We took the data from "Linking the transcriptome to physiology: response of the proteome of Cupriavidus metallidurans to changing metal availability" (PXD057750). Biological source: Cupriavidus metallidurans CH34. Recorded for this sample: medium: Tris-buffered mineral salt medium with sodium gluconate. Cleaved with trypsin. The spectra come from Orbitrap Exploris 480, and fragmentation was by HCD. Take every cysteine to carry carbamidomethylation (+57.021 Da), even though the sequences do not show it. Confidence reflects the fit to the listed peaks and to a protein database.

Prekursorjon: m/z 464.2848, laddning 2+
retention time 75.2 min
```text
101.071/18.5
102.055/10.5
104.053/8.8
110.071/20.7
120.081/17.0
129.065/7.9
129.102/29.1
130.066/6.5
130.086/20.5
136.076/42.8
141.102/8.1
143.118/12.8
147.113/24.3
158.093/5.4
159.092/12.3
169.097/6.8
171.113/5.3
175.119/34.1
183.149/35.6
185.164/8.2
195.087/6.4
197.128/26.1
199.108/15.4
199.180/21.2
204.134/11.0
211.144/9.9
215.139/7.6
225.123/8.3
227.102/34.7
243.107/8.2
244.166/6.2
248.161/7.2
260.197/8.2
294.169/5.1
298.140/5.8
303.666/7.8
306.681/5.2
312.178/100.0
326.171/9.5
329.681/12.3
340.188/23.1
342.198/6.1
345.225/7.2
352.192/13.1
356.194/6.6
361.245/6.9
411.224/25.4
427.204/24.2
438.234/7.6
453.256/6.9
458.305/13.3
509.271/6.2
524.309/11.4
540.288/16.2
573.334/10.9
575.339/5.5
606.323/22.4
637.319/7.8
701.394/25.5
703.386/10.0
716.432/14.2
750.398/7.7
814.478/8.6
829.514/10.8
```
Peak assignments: 175.119 [y1 +R], 345.225 [y3 +GL], 458.305 [y4 +L], 573.334 [y5 +D], 701.394 [y6 +Q], 814.478 [y7 +L], 158.093 [y1-17], 342.198 [y6-18^2], 199.180 [a2], 101.071 [Q immonium]
First choice: LLQDLGLR
Probability: 0.90
Other possibilities: nothing close
Elemental formula: C41H74N12O12
Monoisotopic mass: 926.5549 Da
Precursor error: +0.1 ppm
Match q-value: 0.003
From protein: Carbamoyl phosphate synthase large chain (carB, Q1LLA4)
Species: Cupriavidus metallidurans
Observed mass: 926.555 Da